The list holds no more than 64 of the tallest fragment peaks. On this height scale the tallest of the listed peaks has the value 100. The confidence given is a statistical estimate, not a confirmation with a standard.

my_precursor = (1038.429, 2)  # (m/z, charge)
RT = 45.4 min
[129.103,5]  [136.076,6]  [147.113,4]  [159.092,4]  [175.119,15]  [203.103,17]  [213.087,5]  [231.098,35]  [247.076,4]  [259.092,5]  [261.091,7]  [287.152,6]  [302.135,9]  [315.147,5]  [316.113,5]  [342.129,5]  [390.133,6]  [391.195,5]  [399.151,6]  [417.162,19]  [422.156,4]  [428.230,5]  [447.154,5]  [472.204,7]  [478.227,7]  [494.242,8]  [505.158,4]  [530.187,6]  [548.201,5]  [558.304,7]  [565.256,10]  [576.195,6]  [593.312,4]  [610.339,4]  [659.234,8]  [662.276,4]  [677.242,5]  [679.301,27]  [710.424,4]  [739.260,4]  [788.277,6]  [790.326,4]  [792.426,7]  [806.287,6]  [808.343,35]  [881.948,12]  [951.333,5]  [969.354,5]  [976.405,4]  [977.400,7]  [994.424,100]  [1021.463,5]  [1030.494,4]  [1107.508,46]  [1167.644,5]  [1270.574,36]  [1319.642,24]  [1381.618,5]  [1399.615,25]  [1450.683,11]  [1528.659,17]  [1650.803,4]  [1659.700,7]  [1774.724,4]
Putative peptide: TEADMEEYIWENSSSER
Assignment confidence: 0.99
PTMs: none
Explained intensity: 78%
Neutral mass: 2074.843 Da
Stretches of unproven order: T1-E2, S15-E16
Peaks accounted for:
imm Y: 136.076
imm W: 159.092
y1: 175.119
a2: 203.103
b2-H2O: 213.087
b2: 231.098
internal DM: 247.076
internal EE: 259.092
internal ME: 261.091
b3: 302.135
internal EAD: 316.113
internal MEE: 390.133
y3: 391.195
b4-H2O: 399.151
b4: 417.162
internal EEY: 422.156
internal EADM: 447.154
y4: 478.227
internal DMEE: 505.158
b5-H2O: 530.187
b5: 548.201
y5: 565.256
b6-H2O: 659.234
y6-NH3: 662.276
b6: 677.242
y6: 679.301
b7-H2O: 788.277
y7-H2O: 790.326
b7: 806.287
y7: 808.343
b8-H2O: 951.333
b8: 969.354
y8-H2O: 976.405
y8-NH3: 977.400
y8: 994.424
y9: 1107.508
y10: 1270.574
y11: 1399.615
y12: 1528.659
y13: 1659.700
y14: 1774.724

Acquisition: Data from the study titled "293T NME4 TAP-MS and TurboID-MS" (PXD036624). Species of origin: Homo sapiens. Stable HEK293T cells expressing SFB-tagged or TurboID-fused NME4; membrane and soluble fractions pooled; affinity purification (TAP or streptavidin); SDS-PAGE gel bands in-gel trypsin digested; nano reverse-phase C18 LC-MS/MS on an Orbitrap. Sample details: strain: HEK293T; material: cells; treatment: bait: NME4. The digest was prepared with trypsin. Instrument: Q Exactive HF (fragmentation by HCD).